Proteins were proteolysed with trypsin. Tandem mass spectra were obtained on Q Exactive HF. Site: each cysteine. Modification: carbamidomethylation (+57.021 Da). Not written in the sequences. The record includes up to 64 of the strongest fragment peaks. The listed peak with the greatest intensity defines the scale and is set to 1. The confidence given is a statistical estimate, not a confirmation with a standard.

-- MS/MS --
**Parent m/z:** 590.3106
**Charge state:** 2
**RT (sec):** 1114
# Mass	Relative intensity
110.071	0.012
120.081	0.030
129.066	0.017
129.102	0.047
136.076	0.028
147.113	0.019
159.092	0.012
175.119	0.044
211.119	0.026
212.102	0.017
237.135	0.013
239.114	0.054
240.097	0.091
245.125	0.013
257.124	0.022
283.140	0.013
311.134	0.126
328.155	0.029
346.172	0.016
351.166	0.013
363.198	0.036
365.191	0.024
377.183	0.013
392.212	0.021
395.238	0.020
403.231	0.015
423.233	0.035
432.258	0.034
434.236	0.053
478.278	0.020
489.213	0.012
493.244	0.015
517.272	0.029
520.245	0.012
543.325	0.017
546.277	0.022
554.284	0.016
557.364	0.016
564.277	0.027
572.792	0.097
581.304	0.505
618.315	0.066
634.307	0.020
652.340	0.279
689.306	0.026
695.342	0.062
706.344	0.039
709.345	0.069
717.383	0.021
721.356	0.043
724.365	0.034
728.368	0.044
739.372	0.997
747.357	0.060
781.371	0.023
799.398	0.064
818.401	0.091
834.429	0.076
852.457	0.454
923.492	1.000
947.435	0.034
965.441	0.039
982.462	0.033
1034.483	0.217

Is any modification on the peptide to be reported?
No modifications to list.

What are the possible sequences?
  QQALSAFATSR | 0.99

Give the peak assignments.
- imm(F), 120.081
- y1, 175.119
- b2-H2O, 239.114
- b2-NH3, 240.097
- y2-NH3, 245.125
- b2, 257.124
- b3-NH3, 311.134
- y3-NH3, 346.172
- y3, 363.198
- int. SAFA, 377.183
- b4-H2O, 423.233
- y4, 434.236
- y10-H2O 2+, 517.272
- y5-NH3, 564.277
- y5, 581.304
- y6, 652.340
- y7-H2O, 721.356
- b7-H2O, 728.368
- y7, 739.372
- y8, 852.457
- y9, 923.492

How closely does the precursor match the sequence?
The error is +1.9 ppm relative to the theoretical m/z of 590.3095.